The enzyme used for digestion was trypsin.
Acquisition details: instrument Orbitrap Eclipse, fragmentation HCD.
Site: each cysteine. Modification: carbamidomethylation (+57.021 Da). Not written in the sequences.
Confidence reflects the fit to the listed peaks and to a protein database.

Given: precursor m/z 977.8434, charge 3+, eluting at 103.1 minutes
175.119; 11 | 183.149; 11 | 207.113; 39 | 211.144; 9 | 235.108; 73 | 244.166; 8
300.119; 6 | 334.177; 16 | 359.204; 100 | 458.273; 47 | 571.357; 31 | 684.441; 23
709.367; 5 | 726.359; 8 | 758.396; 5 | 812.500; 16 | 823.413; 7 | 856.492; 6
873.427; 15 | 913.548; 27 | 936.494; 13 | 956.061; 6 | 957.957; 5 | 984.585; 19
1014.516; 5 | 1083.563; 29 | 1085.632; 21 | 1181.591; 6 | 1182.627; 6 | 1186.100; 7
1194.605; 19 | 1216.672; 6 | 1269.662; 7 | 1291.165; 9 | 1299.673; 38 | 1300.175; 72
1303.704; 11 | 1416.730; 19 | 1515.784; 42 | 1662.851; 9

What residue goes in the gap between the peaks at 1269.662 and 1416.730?
Measured gap 147.068 versus residue mass 147.068: a match to phenylalanine (F).

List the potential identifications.
AYVPLPTYHNLFPDSMTATQLLVPSR (prob. 99%)

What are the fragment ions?
y3 at 359.20, b2 at 235.11, y23^2+ M+1 at 1300.18, y4 at 458.27, y14 at 1515.78, a2 at 207.11, y23^2+ at 1299.67, y5 at 571.36, y8 at 913.55, y6 at 684.44, y10 at 1085.63, y21^2+ at 1194.61, y9 at 984.59, b12 at 1416.73, y7 at 812.50, b3 at 334.18, y17-18^2+ at 936.49, PL-28 internal at 183.15, y1 at 175.12, y12 at 1303.70, y23-17^2+ at 1291.17, y15 at 1662.85, PL internal at 211.14, PTYHNL internal at 726.36, b11 at 1269.66, y21-17^2+ at 1186.10, y15-17^2+ at 823.41, PDS internal at 300.12, y11 at 1216.67, y14^2+ at 758.40, PLPTYH internal at 709.37

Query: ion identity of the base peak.
m/z 359.204, ion y3, the last 3 residues (PSR), charge 1+.

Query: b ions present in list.
b2, b3, b11 and b12.

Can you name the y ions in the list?
y1, y3, y4, y5, y6, y7, y8, y9, y10, y11, y12, y14, y15, y21 and y23.

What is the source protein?
RNA-binding protein 39 (Rbm39, A0A8C2M6K8), residues 504 to 529.